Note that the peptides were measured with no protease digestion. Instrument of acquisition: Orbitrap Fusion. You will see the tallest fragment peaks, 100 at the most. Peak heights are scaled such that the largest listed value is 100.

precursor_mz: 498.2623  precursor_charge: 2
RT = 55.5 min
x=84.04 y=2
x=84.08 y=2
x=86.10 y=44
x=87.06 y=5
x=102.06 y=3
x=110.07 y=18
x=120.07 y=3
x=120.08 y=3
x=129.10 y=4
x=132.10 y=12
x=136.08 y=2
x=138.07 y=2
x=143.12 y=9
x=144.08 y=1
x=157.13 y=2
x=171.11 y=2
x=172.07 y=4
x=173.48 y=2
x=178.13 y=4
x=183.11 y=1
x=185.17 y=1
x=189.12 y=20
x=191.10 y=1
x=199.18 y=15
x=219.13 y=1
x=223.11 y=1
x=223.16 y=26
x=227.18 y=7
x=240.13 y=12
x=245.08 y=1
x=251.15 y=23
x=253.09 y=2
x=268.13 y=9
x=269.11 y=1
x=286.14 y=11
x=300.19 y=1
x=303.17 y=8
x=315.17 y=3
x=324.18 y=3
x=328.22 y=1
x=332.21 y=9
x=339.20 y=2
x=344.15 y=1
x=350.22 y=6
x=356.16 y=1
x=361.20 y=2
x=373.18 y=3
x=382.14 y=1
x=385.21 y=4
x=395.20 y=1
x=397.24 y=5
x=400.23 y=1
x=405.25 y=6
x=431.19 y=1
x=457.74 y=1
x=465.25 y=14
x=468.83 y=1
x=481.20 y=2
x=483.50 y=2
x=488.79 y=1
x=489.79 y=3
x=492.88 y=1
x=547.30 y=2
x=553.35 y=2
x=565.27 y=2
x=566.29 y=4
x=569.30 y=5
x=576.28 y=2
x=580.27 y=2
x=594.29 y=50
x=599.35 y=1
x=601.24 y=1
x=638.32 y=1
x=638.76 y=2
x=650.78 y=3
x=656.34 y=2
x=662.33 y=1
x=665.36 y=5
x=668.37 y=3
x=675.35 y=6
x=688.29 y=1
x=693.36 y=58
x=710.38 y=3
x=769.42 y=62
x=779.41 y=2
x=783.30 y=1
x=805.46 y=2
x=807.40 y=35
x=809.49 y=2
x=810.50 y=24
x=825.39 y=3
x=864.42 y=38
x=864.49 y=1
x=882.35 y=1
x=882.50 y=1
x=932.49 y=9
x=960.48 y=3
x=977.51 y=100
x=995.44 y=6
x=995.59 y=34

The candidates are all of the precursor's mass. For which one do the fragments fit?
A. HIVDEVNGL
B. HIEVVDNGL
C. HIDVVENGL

A - HIVDEVNGL. b and y ions with a match: 10 for A, 8 for B and 8 for C.

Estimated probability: 0.99
Ion assignments: b6 at 693.36, b5 at 594.29, L/I immonium at 86.10, b8 at 864.42, b7 at 807.40, a2 at 223.16, b2 at 251.15, y2 at 189.12, H immonium at 110.07, b4 at 465.25, y1 at 132.10, y3-NH3 at 286.14, b3-H2O at 332.21, y3 at 303.17, b6-H2O at 675.35, b3 at 350.22, a6 at 665.36, N immonium at 87.06, a5 at 566.29, y4-NH3 at 385.21, internal NG at 172.07, E immonium at 102.06, E-H2O immonium at 84.04, b5-H2O at 576.28, y2-H2O at 171.11, a7 at 779.41, internal NG-CO at 144.08, internal VDE at 344.15, internal DE at 245.08, b7-H2O^2 at 395.20